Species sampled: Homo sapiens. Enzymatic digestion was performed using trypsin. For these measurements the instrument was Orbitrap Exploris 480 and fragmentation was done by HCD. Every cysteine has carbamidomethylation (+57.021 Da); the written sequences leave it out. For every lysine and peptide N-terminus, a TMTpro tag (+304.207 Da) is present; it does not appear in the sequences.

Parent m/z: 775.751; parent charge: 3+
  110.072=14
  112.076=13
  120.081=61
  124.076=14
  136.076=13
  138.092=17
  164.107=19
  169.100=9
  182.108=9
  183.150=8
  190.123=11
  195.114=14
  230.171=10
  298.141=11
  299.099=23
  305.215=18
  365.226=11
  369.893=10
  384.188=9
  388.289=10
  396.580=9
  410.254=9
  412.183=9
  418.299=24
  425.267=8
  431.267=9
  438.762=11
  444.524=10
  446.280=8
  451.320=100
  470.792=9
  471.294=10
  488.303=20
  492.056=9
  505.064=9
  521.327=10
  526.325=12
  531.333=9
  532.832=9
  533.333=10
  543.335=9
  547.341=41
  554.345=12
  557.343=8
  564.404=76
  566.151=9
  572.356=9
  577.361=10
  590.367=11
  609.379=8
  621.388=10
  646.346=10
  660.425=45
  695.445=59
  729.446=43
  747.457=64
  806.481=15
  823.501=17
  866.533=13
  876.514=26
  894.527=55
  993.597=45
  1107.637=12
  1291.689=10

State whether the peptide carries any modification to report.
Yes, specifically phosphorylation on S8.

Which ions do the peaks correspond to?
y(1) +K at 451.32; y(2) +L at 564.40; y(3) +M at 695.45; y(4) +Q at 823.50; b(1) +L at 418.30; b(2) +E at 547.34; b(3) +L at 660.43; b(4) +S at 747.46; b(5) +F at 894.53; b(6) +V at 993.60; b(7) +N at 1107.64; y(4)-NH3 at 806.48; b(4)-H2O at 729.45; b(5)-H2O at 876.51; b(9)-H3PO4 at 1291.69; a(5) at 866.53; imm(F) at 120.08; cleaved tag at 305.22

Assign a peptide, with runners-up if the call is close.
LELSFVNS(ph)DLQMLK
How sure: 0.99

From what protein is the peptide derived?
Rhophilin-2 (RHPN2, Q8IUC4), residues 75 to 88.

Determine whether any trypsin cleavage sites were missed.
None were missed.

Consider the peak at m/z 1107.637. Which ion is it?
Ion b(7) is the peak at m/z 1107.637: the first 7 residues (LELSFVN), charge 1+.

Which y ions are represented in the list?
y1, y2, y3 and y4.